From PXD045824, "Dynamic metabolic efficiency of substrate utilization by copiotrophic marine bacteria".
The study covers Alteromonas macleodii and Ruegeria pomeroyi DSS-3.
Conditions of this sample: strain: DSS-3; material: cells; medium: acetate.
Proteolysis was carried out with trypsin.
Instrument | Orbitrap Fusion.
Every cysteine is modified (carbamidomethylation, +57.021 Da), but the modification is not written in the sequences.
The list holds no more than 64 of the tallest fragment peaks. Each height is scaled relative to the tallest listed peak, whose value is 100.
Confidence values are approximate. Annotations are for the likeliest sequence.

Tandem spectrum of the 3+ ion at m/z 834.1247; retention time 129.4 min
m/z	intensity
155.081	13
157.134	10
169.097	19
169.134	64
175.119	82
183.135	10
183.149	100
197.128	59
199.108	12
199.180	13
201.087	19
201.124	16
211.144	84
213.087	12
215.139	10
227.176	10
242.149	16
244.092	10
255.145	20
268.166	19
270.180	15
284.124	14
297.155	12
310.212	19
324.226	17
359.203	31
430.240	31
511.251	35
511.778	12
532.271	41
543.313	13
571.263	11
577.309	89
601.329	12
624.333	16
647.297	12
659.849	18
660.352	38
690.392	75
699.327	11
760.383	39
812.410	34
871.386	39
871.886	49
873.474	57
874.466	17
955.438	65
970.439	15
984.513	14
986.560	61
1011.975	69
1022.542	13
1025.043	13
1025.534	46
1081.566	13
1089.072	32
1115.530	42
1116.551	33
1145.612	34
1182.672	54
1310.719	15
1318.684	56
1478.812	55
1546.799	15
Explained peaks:
ion	m/z
y_1 +R	175.12
y_4 +ELD	532.27
y_5 +D	647.30
y_6 +I	760.38
y_7 +L	873.47
y_9^2 +VL	543.31
y_10 +P	1182.67
y_12 +GA	1310.72
y_14 +PA	1478.81
y_19^2	1025.04
y_20^2 +Q	1089.07
y_21^2 +L	1145.61
b_2 +PL	211.14
b_3 +L	324.23
b_9	1022.54
b_9^2	511.78
b_12^2 +PAG	624.33
b_13 +A	1318.68
b_13^2	659.85
a_2	183.15
internal PA	169.10
internal PV-CO	169.13
internal PV	197.13
internal LL-CO	199.18
internal PD	213.09
internal LL	227.18
internal LQ	242.15
internal APV	268.17
internal DPA	284.12
internal PAGA	297.16
internal PVL	310.21
Sequence: PLLQAMRPDPAGAPVLLIDELDR [0.99]
Modified residues: none
Elemental formula: C111H186N30O33S
Calculated mass: 2499.3519 Da
Precursor error: +0.1 ppm
Explained intensity: 51%
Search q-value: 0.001
Taxon: Ruegeria pomeroyi
Order taken from the database: P1-L2, A5-D9, P10-A11, V15-L16, E20-D22